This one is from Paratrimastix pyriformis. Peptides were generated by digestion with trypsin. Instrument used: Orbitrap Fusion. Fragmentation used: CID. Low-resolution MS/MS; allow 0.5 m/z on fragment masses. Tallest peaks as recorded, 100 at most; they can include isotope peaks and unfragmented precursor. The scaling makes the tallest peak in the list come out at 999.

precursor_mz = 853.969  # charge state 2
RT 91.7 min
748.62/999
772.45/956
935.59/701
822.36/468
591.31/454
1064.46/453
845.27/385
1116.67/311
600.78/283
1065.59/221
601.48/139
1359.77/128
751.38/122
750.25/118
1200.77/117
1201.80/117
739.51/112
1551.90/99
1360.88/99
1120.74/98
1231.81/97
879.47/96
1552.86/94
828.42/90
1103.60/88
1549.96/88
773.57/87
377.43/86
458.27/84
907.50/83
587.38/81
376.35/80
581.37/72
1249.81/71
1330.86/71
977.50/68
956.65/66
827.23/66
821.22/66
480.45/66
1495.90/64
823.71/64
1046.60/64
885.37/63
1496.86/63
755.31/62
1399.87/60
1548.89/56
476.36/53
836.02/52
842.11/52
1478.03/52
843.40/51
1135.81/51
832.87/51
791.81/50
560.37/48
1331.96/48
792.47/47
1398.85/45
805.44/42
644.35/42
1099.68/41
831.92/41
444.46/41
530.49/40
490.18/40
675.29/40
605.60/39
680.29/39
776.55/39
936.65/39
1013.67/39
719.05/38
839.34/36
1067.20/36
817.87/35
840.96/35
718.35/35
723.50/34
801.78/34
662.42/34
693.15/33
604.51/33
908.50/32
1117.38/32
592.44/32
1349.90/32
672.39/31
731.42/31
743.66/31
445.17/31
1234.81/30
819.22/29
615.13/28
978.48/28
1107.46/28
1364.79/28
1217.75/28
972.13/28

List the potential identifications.
- [+229.1629]-FVDC[+57.0215]AIPANNK[+229.1629] 99%

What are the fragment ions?
376.35: y(1)
377.43: b(1)
458.27: b(2)-H2O
476.36: b(2)
587.38: y(3)-NH3
591.31: b(3)
592.44: b(3) M+1
604.51: y(3)
751.38: b(4)
772.45: y(5)
773.57: y(5) M+1
822.36: b(5)
845.27: p-H2O++
907.50: a(6)
935.59: b(6)
936.65: b(6) M+1
956.65: y(7)
1099.68: y(8)-NH3
1103.60: b(8)
1116.67: y(8)
1217.75: b(9)
1231.81: y(9)

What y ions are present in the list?
y1, y3, y5, y7, y8 and y9.

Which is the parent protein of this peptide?
Small ribosomal subunit protein uS2 (PAPYR_6278, A0ABQ8UFG5), residues 467 to 477.

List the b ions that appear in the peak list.
b1, b2, b3, b4, b5, b6, b8 and b9.